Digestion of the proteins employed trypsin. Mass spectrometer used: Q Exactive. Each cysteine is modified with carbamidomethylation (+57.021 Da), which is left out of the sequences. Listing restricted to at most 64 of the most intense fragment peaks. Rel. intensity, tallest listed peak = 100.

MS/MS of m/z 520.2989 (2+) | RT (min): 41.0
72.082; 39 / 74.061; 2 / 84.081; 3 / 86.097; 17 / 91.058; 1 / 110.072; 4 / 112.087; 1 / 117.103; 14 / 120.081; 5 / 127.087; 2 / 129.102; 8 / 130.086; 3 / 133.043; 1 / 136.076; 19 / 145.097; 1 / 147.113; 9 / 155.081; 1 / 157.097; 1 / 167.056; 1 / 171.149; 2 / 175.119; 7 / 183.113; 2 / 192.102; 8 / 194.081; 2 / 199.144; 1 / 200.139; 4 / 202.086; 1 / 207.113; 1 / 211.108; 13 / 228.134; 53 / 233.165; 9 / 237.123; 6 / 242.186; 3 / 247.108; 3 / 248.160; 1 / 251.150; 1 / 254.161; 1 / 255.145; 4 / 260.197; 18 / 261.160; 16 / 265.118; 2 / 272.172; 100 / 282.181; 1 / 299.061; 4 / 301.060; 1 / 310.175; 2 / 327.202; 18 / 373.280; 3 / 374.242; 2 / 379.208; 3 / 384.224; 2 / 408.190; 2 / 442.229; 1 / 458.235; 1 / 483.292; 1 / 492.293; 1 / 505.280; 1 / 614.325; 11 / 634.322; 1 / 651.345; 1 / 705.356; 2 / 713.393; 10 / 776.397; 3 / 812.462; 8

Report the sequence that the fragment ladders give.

Neutral precursor mass: 1038.583 Da, from m/z 520.2989 at charge 2+.

y fragments, read from the C-terminus, starting with one water and one proton (19.018):
y1 175.119: +156.101 = R
y2 272.172: +97.053 = P
y? 458.235: +186.063 = a gap that fits W, or A + D, or E + G (order open)
y? 614.325: +156.090 = a gap that fits R, or G + V (order open)
y? 713.393: +99.068 = V
y? 812.462: +99.069 = V
Intact peptide (MH+) less the final y ion: 227.13 = a gap that fits A + R, or L/I + N, or Q + V (order open)

b series, N-terminal end first, starting from the mass of a proton (1.007):
b2 228.134: +227.127 = a gap that fits A + R, or L/I + N, or Q + V (order open)
b3 327.202: +99.068 = V
b? 483.292: +156.090 = a gap that fits R, or G + V (order open)

From b 483.292, y 614.325 and the neutral mass: 57.02 = G
From b 483.292, y 458.235 and the neutral mass: 99.07 = V

Result: [gap 227.127]VVGV[gap 186.063]PR, incomplete where a mass is shown.

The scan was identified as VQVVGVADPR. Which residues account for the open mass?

Gap 227.127 -> VQ (227.127)
Gap 186.063 -> AD (186.064)
Its calculated mass is 1038.582 Da, and the precursor gives 1038.583.

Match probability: 99%
Peak labels: 175.119 [y1 +R]; 272.172 [y2 +P]; 458.235 [y4 +AD]; 614.325 [y6 +GV]; 713.393 [y7 +V]; 812.462 [y8 +V]; 228.134 [b2 +VQ]; 327.202 [b3 +V]; 483.292 [b5 +VG]; 254.161 [y2-H2O]; 255.145 [y2-NH3]; 211.108 [b2-NH3]; 310.175 [b3-NH3]; 200.139 [a2]; 129.102 [VG-CO internal]; 157.097 [VG internal]; 171.149 [VV-CO internal]; 199.144 [VV internal]; 384.224 [QVVG internal]; 72.082 [imm V]; 112.087 [imm R-NH3]